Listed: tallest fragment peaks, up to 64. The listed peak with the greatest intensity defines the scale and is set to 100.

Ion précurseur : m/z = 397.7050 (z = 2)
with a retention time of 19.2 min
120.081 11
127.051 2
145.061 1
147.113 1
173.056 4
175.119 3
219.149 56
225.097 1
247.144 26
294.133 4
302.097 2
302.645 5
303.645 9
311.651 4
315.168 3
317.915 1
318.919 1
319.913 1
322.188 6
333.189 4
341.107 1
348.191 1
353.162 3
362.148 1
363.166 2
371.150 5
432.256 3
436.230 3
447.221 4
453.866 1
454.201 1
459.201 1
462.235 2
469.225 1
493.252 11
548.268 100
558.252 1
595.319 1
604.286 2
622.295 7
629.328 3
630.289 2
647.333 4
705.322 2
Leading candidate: FVTNADK, fairly confident, 95%
Modifications: none; Matched intensity: 69%; Cleavages seen: 5 of 6; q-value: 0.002; Measured neutral mass: 793.395 Da; Order taken from the database: A5-D6
Annotated peaks: y1 at 147.113; y4 at 447.221; y5 at 548.268; y6 at 647.333; b2 at 247.144; b3 at 348.191; b4 at 462.235; y3-H2O at 315.168; y6-H2O at 629.328; b6-H2O at 630.289; a2 at 219.149; Imm-F at 120.081

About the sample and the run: Digestion: trypsin. Instrument: Orbitrap Fusion Lumos (fragmentation by CID).